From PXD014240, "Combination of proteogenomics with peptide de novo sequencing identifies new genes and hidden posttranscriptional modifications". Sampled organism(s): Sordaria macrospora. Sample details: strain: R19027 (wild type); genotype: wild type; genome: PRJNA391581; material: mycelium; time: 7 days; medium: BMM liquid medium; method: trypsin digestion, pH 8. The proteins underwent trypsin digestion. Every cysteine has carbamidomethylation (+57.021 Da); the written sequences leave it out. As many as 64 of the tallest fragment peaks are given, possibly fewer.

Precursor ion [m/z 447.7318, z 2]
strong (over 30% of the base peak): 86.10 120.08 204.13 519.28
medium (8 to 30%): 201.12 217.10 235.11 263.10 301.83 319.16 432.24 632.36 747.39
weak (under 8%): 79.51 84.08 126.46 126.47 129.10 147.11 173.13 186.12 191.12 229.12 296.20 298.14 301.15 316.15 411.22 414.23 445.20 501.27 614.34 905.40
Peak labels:
147.11: y1
204.13: y2
319.16: y3
432.24: y4
519.28: y5
632.36: y6
747.39: y7
263.10: b2
129.10: y1-18
186.12: y2-18
301.15: y3-18
414.23: y4-18
501.27: y5-18
614.34: y6-18
445.20: b4-18
235.11: a2
173.13: IS-28 internal
201.12: IS internal
229.12: DI internal
298.14: DIS-18 internal
316.15: DIS internal
84.08: imm. K-17
86.10: imm. L/I
120.08: imm. F
Likeliest peptide: FDISLDGK
Confidence: 0.99
Modifications: none
Chemical formula: C40H63N9O14
Calculated mass: 893.4494 Da
Explained intensity: 90%
Backbone bonds with an ion: 7 of 7
Precursor neutral mass: 893.449 Da